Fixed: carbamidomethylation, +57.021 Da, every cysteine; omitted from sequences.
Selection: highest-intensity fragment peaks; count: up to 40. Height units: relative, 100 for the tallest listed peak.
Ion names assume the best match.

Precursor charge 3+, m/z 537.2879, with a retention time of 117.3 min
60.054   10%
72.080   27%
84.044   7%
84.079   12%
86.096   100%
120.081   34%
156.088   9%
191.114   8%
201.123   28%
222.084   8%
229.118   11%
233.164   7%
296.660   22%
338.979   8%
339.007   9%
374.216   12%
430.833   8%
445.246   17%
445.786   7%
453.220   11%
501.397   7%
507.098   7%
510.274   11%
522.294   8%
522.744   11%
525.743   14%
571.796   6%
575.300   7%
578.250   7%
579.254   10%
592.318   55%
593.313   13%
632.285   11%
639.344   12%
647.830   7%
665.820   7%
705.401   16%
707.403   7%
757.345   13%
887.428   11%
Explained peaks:
y3 +AQR	374.22
y4 +A	445.25
y5 +F	592.32
y5^2	296.66
y6 +L	705.40
b2 +DL	229.12
b5 +FDS	578.25
y5-17	575.30
b8-18	887.43
a2	201.12
immonium V	72.08
immonium Q-17	84.04
immonium L/I	86.10
immonium F	120.08
Possible identities:
1. DLFDSIDVLFAAQR (90%)
Precursor error: +16.8 ppm | Share of listed intensity explained: 60% | Backbone bonds with an ion: 6 of 13 | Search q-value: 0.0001 | Source protein: 2-keto-3-deoxygluconate kinase (kdgK1, I3R1Y9) | Protein's organism: Haloferax mediterranei | Residues whose order the peaks leave open: D1-L2, F3-S5, I6-V8, A12-R14

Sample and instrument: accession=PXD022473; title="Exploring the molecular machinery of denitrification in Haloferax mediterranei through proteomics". The sample was sourced from Haloferax mediterranei ATCC 33500. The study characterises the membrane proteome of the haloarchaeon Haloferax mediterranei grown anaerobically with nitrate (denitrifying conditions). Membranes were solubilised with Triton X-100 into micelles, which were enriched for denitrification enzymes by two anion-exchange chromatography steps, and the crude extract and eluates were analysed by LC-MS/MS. Experimental condition: strain: R-4 (ATCC 33500); material: membrane fraction (detergent micelles); genotype: wild type; treatment: anaerobic with 50 mM nitrate (denitrifying); time: 6 days anaerobic incubation; medium: 20% salt water with 0.5% yeast extract; extract: Triton X-100 solubilised membrane proteins; method: reversed-phase peptide LC, positive ESI QTOF, Auto MS/MS. Digestion: trypsin. Fragmentation | CID.